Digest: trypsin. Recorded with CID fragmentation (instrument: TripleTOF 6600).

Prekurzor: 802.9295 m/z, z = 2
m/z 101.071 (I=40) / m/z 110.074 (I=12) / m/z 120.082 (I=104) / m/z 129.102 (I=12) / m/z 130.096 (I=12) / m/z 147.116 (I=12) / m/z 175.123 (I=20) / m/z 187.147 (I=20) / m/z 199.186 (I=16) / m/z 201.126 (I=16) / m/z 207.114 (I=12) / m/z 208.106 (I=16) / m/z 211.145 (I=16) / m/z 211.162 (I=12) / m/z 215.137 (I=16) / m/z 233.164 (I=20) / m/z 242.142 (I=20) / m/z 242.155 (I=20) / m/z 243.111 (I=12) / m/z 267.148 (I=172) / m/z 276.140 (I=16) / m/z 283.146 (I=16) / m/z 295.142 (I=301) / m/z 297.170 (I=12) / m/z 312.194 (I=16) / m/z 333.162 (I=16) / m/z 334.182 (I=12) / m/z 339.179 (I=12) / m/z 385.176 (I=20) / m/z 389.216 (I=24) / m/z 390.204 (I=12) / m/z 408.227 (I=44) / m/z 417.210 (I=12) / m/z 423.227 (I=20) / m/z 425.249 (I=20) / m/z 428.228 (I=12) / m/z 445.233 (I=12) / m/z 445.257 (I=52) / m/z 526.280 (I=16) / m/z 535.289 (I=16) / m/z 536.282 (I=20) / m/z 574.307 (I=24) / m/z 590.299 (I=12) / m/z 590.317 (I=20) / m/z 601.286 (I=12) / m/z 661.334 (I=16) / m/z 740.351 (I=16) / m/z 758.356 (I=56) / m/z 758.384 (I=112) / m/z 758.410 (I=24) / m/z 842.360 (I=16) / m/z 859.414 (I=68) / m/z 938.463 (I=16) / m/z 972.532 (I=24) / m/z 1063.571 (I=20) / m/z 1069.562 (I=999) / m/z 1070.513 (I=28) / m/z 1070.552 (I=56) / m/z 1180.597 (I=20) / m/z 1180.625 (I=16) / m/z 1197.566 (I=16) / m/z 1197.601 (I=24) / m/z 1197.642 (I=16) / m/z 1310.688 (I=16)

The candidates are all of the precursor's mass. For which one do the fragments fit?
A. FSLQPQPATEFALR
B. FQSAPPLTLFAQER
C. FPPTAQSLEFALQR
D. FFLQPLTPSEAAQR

Candidate D. b and y ions matched in the spectrum: 0 for A, 0 for B, 0 for C and 11 for D.

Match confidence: 99%
Assigned peaks: 101.071 [imm Q] | 120.082 [imm F] | 211.145 [int. PL] | 215.137 [int. LT] | 267.148 [a2] | 295.142 [b2] | 389.216 [int. FLQ] | 408.227 [b3] | 428.228 [y4-17] | 445.257 [y4] | 526.280 [y10-18^2] | 535.289 [y10^2] | 536.282 [b4] | 590.317 [y11-18^2] | 661.334 [y6] | 758.384 [y7] | 859.414 [y8] | 1069.562 [y10] | 1180.597 [y11-17] | 1197.642 [y11] | 1310.688 [y12]